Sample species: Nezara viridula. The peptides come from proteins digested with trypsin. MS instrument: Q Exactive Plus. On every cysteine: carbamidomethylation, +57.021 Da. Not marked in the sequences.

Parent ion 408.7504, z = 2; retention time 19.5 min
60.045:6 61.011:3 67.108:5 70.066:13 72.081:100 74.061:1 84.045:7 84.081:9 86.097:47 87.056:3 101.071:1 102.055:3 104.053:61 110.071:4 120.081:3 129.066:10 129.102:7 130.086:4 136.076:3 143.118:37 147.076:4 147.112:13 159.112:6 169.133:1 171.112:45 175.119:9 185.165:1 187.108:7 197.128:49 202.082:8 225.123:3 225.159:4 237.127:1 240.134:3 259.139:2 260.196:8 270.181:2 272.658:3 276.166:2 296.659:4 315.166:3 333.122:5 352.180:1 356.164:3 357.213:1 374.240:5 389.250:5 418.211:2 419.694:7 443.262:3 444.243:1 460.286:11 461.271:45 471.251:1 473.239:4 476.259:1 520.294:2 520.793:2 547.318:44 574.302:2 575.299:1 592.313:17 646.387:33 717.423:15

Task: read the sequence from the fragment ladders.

Precursor record: m/z 408.7504 | charge 2+ | neutral mass 815.486 Da.

y series, read from the C-terminus, beginning at water plus a proton (19.018):
y1 175.119: +156.101 = R
y2 276.166: +101.047 = T
y3 389.250: +113.084 = L/I
y4 460.286: +71.036 = A
y5 547.318: +87.032 = S
y6 646.387: +99.069 = V
y7 717.423: +71.036 = A
Subtracting the last y ion from MH+: 99.07 = V

b ladder from the N-terminus, baseline proton = 1.007:
b2 171.112: +170.105 = a gap (could be A + V, or G + L/I, in either order)
b3 270.181: +99.069 = V
b4 357.213: +87.032 = S

The match is the peptide VAVSALTR. Its calculated mass is 815.487 Da. These steps cannot tell L from I.

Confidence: 0.99
Peak annotations: imm(S) = 60.05 | imm(V) = 72.08 | imm(T) = 74.06 | imm(L/I) = 86.10 | a2 = 143.12 | internal VS-CO = 159.11 | b2 = 171.11 | y1 = 175.12 | internal VS = 187.11 | y2-NH3 = 259.14 | b3 = 270.18 | y2 = 276.17 | b4 = 357.21 | y3 = 389.25 | y4-NH3 = 443.26 | y4 = 460.29 | y5 = 547.32 | y6 = 646.39 | y7 = 717.42